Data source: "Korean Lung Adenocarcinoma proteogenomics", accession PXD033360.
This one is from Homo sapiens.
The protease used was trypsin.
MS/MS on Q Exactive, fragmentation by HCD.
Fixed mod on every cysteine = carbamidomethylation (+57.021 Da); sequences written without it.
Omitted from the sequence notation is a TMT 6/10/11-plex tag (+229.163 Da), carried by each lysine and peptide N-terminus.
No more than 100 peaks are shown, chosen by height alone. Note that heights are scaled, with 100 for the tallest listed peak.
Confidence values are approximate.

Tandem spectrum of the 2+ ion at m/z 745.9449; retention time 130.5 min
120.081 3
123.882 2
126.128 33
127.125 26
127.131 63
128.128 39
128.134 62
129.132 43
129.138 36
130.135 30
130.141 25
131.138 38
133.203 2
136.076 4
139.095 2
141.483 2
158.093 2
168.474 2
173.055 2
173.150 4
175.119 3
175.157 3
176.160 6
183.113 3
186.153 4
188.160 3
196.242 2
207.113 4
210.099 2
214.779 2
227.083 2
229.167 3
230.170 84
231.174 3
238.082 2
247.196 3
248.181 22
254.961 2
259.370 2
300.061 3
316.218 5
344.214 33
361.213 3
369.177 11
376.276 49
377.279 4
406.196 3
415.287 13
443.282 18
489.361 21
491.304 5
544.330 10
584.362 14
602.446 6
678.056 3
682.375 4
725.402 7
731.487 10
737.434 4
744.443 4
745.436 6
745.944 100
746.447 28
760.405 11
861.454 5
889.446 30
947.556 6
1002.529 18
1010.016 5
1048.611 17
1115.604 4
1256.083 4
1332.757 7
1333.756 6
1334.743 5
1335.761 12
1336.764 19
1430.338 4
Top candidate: NVTSEEILK (99%)
Molecular formula: C60[13C]8H117N13[15N]2O21
Theoretical neutral mass: 1489.8758 Da
Explained intensity: 80%
Bonds covered: 7 of 8
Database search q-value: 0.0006
From protein: DNA-directed RNA polymerase I subunit RPA49 (POLR1E, Q9GZS1)
Species: Homo sapiens
Residues whose order the peaks leave open: S4-E5
Identified fragments: y1 = 376.276 | y2 = 489.361 | y3 = 602.446 | y4 = 731.487 | y6 = 947.556 | y7 = 1048.611 | b1 = 344.214 | b2 = 443.282 | b3 = 544.330 | b5 = 760.405 | b6 = 889.446 | b7 = 1002.529 | a1 = 316.218 | a2 = 415.287 | a6 = 861.454 | parent-NH3(2+) = 737.434 | parent(2+) = 745.944 | cleaved tag = 230.170 | reporter = 126.128 | reporter = 127.125 | reporter = 127.131 | reporter = 128.128 | reporter = 128.134 | reporter = 129.132 | reporter = 129.138 | reporter = 130.135 | reporter = 130.141 | reporter = 131.138 | cleaved tag+i = 231.174 | y1+i = 377.279 | parent(2+)+i = 746.447